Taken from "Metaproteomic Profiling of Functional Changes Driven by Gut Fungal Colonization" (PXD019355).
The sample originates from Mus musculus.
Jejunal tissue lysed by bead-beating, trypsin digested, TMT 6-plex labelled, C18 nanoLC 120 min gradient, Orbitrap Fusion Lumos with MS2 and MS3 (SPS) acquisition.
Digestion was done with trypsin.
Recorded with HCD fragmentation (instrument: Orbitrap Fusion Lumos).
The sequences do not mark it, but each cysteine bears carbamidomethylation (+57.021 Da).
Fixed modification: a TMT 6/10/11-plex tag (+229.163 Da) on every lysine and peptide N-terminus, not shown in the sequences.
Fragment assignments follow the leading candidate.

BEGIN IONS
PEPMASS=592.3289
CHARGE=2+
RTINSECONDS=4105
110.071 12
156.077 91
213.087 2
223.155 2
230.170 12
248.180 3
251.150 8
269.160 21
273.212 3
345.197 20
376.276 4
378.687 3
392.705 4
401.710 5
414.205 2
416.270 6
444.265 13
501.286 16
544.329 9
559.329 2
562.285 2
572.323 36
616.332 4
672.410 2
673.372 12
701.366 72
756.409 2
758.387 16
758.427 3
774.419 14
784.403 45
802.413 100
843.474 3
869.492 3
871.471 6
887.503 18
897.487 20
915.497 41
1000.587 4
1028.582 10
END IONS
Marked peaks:
* 156.077 = y1 +H
* 269.160 = y2 +L
* 345.197 = b1 +D
* 444.265 = b2 +V
* 501.286 = b3 +G
* 572.323 = b4 +A
* 701.366 = b5 +E
* 802.413 = b6 +T
* 915.497 = b7 +L
* 1028.582 = b8 +L
* 251.150 = y2-H2O
* 784.403 = b6-H2O
* 897.487 = b7-H2O
* 416.270 = a2
* 544.329 = a4
* 673.372 = a5
* 774.419 = a6
* 887.503 = a7
* 1000.587 = a8
* 110.071 = imm H
* 230.170 = intact tag
Possible peptides: {"DVGAETLLH": "99%"}
Molecular formula: C49[13C]4H87N12[15N]O17
Theoretical neutral mass: 1182.6447 Da
Precursor mass error: -1.3 ppm
Bonds covered: 8 of 8
Taxon: Mus musculus
Cleavage: one end was not made by the enzyme
Order not shown by the fragments: none